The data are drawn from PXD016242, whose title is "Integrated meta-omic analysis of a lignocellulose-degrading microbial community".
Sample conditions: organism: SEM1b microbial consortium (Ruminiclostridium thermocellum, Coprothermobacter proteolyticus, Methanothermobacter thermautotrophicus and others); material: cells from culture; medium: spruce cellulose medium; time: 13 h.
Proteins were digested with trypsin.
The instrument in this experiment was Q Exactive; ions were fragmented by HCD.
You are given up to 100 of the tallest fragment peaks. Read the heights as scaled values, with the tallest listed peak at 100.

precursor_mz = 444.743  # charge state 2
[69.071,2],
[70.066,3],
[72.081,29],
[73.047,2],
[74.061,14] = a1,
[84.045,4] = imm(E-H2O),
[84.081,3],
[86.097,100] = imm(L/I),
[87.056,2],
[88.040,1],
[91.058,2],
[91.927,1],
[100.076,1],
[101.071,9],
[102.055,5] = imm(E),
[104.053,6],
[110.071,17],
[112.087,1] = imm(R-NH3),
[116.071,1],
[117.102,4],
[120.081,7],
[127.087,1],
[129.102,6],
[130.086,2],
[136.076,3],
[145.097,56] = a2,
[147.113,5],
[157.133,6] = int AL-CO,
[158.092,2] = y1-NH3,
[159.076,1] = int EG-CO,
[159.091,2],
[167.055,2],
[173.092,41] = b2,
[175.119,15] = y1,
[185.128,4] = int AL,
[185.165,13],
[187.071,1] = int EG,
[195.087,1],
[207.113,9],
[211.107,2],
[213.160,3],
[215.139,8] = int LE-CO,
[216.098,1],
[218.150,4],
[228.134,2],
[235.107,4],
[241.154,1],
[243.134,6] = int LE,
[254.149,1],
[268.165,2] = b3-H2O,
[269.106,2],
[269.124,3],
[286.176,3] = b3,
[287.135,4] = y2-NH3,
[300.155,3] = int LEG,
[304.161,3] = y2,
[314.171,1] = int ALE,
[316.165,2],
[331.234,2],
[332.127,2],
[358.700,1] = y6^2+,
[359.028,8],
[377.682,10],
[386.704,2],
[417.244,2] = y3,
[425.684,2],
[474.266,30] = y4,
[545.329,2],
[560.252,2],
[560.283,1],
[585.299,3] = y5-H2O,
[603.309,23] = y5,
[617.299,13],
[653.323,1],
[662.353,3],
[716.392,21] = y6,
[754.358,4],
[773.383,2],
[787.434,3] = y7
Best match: TALEGIER
How sure: near certain, 99%
PTMs: none
Elemental formula: C37H65N11O14
Matched intensity: 63%
Cleavages seen: 7 of 7
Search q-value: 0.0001
Protein match: Iron-containing alcohol dehydrogenase (Cthe_0101, A3DBL3)
Position in protein: 324-331
Taxon: Acetivibrio thermocellus
Measured neutral mass: 887.471 Da
Order taken from the database: none